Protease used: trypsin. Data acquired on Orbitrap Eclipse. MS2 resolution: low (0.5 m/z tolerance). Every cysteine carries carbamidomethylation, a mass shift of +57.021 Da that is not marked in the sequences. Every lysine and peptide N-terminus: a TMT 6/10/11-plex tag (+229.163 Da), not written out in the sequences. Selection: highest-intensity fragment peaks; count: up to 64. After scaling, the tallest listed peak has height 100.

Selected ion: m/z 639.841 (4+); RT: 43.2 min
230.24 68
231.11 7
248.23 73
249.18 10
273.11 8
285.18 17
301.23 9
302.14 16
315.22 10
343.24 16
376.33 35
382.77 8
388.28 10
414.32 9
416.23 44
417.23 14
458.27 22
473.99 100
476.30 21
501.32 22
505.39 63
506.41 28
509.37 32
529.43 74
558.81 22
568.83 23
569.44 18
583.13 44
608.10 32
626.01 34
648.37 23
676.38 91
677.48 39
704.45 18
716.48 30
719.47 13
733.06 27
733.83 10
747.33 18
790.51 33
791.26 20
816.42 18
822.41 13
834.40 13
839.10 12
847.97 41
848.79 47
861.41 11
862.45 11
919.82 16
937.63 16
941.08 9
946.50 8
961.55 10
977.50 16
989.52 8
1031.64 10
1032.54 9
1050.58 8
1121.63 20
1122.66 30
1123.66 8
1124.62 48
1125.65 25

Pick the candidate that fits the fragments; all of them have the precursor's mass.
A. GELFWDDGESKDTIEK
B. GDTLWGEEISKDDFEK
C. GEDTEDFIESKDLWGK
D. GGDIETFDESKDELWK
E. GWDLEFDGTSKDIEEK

GELFWDDGESKDTIEK (A).

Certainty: 0.99
Peak identities:
m/z 376.33: y1
m/z 388.28: a2
m/z 416.23: b2
m/z 417.23: b2 iso1
m/z 501.32: a3
m/z 505.39: y2
m/z 506.41: y2 iso1
m/z 529.43: b3
m/z 676.38: b4
m/z 677.48: b4 iso1
m/z 704.45: y8^2
m/z 719.47: y4
m/z 733.06: y9^2
m/z 790.51: y10^2
m/z 816.42: y5-H2O
m/z 834.40: y5
m/z 839.10: y11-H2O^2
m/z 847.97: y11^2
m/z 862.45: b5
m/z 919.82: b12^2
m/z 941.08: y12^2
m/z 977.50: b6